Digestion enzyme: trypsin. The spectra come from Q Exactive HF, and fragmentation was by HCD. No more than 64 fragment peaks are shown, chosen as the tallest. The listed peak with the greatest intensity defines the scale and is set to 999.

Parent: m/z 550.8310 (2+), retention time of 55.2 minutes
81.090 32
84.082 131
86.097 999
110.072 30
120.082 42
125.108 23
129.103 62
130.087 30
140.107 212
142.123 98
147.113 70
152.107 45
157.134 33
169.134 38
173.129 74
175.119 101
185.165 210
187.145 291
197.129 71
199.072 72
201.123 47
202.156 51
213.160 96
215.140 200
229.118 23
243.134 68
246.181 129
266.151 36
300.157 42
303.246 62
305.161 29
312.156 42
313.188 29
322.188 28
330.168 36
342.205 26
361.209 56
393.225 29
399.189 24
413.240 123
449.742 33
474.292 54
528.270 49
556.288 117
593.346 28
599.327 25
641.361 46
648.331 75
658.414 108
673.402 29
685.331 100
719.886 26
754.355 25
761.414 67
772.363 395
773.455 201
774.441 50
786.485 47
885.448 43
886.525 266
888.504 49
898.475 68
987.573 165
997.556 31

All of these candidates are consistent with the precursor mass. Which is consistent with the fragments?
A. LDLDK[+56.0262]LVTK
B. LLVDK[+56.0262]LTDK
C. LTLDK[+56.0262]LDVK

Candidate C: LTLDK[+56.0262]LDVK. b and y ions with a match: 5 for A, 2 for B and 8 for C.

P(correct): 0.90
Peak assignments:
| m/z | ion |
|---|---|
| 147.113 | y1 |
| 246.181 | y2 |
| 361.209 | y3 |
| 474.292 | y4 |
| 658.414 | y5 |
| 886.525 | y7 |
| 987.573 | y8 |
| 215.140 | b2 |
| 129.103 | y1-H2O |
| 130.087 | y1-NH3 |
| 197.129 | b2-H2O |
| 187.145 | a2 |
| 201.123 | int LD-CO |
| 229.118 | int LD |
| 300.157 | int DK[+56.0262] |
| 312.156 | int TLD-H2O |
| 330.168 | int TLD |
| 413.240 | int LDK[+56.0262] |
| 528.270 | int DK[+56.0262]LD |
| 84.082 | K-NH3 immonium |
| 86.097 | L/I immonium |